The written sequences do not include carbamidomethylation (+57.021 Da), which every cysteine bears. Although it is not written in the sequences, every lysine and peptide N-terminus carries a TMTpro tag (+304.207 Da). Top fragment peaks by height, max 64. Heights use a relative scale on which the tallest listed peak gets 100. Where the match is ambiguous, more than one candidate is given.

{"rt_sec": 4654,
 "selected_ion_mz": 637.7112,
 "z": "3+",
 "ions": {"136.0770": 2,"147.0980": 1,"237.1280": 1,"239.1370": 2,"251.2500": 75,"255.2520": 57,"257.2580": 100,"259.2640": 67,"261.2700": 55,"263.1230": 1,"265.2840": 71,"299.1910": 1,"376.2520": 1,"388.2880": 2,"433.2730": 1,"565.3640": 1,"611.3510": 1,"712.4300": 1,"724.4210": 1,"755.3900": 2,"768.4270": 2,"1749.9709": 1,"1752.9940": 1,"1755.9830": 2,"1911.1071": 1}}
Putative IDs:
1) ATYDKLCK (confidence 0.90)
Modifications: only the fixed ones; Chemical formula: C67[13C]21H146N14[15N]6O23S; Calculated monoisotopic mass: 1910.1117 Da; Precursor mass error: +0.0 ppm; Explained intensity: 1%; Cleavages seen: 3 of 7; Precursor neutral mass: 1910.112 Da
Matched peaks:
- b4, 755.3900
- immonium Y, 136.0770
- y2, 611.3510
- b1, 376.2520

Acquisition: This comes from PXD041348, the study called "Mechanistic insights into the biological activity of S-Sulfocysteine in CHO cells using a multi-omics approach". The sample was obtained from Cricetulus griseus. Sample conditions: run type: fraction series; strain: CHO-K1 GS; material: cells; extract: tryptic peptides, high pH reversed-phase fraction; fraction: fraction 4. Protease: trypsin. Mass spectrometer used: timsTOF Pro.